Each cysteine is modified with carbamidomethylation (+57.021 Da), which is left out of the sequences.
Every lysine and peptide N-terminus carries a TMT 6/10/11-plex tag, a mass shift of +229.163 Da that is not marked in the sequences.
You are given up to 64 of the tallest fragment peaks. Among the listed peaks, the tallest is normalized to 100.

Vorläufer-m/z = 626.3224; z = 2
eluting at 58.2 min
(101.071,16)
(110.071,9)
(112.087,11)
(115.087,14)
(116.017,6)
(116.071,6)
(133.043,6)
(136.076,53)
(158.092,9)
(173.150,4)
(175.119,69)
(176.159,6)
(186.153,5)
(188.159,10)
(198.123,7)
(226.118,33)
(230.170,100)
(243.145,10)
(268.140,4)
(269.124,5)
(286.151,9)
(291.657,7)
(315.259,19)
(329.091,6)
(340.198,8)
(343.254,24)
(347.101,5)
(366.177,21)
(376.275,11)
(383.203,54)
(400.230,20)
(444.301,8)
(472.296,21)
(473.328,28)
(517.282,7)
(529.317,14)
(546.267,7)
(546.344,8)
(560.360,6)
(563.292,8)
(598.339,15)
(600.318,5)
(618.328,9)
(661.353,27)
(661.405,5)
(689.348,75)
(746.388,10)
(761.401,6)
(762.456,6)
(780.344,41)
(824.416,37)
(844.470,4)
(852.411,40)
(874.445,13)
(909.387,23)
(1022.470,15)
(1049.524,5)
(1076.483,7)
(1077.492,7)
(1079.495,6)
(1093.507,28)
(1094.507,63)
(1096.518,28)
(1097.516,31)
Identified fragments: y1+ +R = 175.12; y3+ +PQ = 400.23; y4+ +Y = 563.29; y6+ +GC = 780.34; y7+ +E = 909.39; b1+ +L = 343.25; b2+ +E = 472.30; b3+ +G = 529.32; b4+ +C = 689.35; b5+ +Y = 852.41; y1-NH3+ = 158.09; y2-NH3+ = 286.15; y3-NH3+ = 383.20; y4-NH3+ = 546.27; a1+ = 315.26; a2+ = 444.30; a4+ = 661.35; a5+ = 824.42; internal PQ-CO = 198.12; internal PQ = 226.12; internal EGC-H2O = 329.09; internal EGC = 347.10; immonium Q = 101.07; immonium R-NH3 = 112.09; immonium C(cam) = 133.04; immonium Y = 136.08; cleaved tag = 230.17
Putative peptide: LEGCYPQR [very high, 99%]
Modified residues: only the fixed ones | Formula: C51[13C]4H87N14[15N]O16S | Calculated mass: 1250.6280 Da | Protein: Tetraspanin-6 (Tspan6, O70401) | Residues: 180-187 | Stretches of unproven order: P6-Q7

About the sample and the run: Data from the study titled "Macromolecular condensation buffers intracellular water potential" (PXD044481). Organism: Mus musculus. Sample conditions: material: primary lung fibroblasts; tmt channels: control, hypoosmotic, hyperosmotic, low temperature, high temperature (duplicates) mixed in one run. Digested with trypsin. Instrument used: Q Exactive. Fragmentation used: HCD.